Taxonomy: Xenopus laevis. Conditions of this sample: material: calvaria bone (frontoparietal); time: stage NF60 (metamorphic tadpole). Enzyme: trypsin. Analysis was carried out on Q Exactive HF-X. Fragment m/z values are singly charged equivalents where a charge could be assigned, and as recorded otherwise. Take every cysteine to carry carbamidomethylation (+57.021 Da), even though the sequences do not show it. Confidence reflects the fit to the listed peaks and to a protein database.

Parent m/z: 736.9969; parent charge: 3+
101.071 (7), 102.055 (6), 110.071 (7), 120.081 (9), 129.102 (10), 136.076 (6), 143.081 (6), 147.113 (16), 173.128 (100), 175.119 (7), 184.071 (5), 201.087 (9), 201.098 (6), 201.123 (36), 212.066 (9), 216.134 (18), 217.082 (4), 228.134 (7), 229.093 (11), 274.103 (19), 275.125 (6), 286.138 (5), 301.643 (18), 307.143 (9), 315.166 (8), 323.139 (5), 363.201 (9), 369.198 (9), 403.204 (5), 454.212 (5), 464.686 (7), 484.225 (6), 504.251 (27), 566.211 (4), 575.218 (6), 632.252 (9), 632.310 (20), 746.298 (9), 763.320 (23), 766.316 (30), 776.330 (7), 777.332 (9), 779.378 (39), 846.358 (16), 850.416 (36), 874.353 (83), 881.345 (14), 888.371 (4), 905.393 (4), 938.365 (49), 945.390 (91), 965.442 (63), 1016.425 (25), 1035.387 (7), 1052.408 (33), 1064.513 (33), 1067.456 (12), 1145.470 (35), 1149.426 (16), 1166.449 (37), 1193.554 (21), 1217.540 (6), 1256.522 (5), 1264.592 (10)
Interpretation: HHNNEGGQAAEVDAFQTNNR
Reliability: 99%
Modifications: none
Formula: C89H133N33O34
Monoisotopic mass: 2207.9693 Da
Explained intensity: 52%
Residues the ladder does not order: N3-E5
Marked peaks:
y1 +R	175.119
y3 +NN	403.204
y4 +T	504.251
y5 +Q	632.310
y6 +F	779.378
y7 +A	850.416
y8 +D	965.442
y9 +V	1064.513
y10 +E	1193.554
y11 +A	1264.592
b2 +HH	275.125
b5 +NNE	632.252
b7 +GG	746.298
b8 +Q	874.353
b9 +A	945.390
b10 +A	1016.425
b11 +E	1145.470
b9-NH3++	464.686
a8	846.358
internal AA	143.081
internal AE	201.087
internal NN-CO	201.098
internal NN	229.093
internal VDA	286.138
imm Q	101.071
imm E	102.055
imm H	110.071
imm F	120.081